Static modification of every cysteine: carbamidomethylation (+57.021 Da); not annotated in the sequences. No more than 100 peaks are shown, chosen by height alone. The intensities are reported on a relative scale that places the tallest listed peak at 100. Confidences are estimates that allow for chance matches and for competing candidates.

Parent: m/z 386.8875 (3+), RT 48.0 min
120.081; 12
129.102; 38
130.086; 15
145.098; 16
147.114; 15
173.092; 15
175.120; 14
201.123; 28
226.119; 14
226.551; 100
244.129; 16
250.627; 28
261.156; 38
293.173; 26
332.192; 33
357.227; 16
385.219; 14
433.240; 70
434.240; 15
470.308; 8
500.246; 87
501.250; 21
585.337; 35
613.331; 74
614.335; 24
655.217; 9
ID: DIRDIITANK - 99%
Elemental formula: C49H87N15O17 | Mass error: +0.2 ppm | Intensity explained: 76% | Cleavages seen: 7 of 9 | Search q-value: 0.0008 | Neutral mass: 1157.641 Da
Explained peaks: y1-H2O (129.102); y1-NH3 (130.086); internal-TA-CO (145.098); y1 (147.114); internal-TA (173.092); a2 (201.123); y2-NH3 (244.129); b4++ (250.627); y2 (261.156); y3 (332.192); a3 (357.227); b3 (385.219); y4 (433.240); y4 13C (434.240); b4 (500.246); b4 13C (501.250); a5 (585.337); b5 (613.331); b5 13C (614.335)

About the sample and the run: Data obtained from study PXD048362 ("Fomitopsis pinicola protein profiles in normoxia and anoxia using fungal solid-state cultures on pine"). Organism: Fomitopsis pinicola. Shotgun proteomics compared the brown-rot fungus Fomitopsis pinicola grown in solid-state culture on pine wood under normoxia (air) and anoxia (nitrogen). The aim was to characterise the molecular changes, including wood-degrading enzymes, induced by each atmosphere. Enzymatic digestion was performed using trypsin. Spectra were acquired on Orbitrap Exploris 480.